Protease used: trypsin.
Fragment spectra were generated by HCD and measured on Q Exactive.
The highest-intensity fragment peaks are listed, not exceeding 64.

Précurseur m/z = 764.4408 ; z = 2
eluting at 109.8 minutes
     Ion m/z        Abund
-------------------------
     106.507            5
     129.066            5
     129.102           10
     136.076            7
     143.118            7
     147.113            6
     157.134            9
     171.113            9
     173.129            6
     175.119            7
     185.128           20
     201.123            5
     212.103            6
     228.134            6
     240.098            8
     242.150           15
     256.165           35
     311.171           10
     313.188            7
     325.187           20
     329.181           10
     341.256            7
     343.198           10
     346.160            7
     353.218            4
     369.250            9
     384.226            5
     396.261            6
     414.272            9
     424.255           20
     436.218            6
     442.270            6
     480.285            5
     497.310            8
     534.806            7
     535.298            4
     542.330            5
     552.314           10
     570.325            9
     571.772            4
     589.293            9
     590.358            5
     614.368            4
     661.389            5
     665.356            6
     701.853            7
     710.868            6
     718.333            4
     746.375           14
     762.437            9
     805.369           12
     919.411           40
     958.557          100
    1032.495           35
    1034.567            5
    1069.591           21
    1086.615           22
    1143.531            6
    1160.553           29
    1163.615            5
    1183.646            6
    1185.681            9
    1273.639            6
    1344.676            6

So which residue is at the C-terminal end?
That is lysine (K).

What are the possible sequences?
- LGATVQPVTAGTATLK (0.99)

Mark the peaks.
129.066 (GA internal) | 129.102 (y1-H2O) | 143.118 (a2) | 147.113 (y1) | 171.113 (b2) | 173.129 (TV-CO internal) | 201.123 (TV internal) | 228.134 (VQ internal) | 242.150 (b3) | 311.171 (TVQ-H2O internal) | 325.187 (b4-H2O) | 329.181 (TVQ internal) | 343.198 (b4) | 414.272 (y4-H2O) | 424.255 (b5-H2O) | 442.270 (b5) | 534.806 (y11-H2O 2+) | 535.298 (y11-NH3 2+) | 542.330 (a6) | 552.314 (b6-H2O) | 570.325 (b6) | 661.389 (y7) | 762.437 (y8) | 958.557 (y10) | 1069.591 (y11-NH3) | 1086.615 (y11) | 1185.681 (y12)

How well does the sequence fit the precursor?
+0.2 ppm, based on a calculated m/z of 764.4407.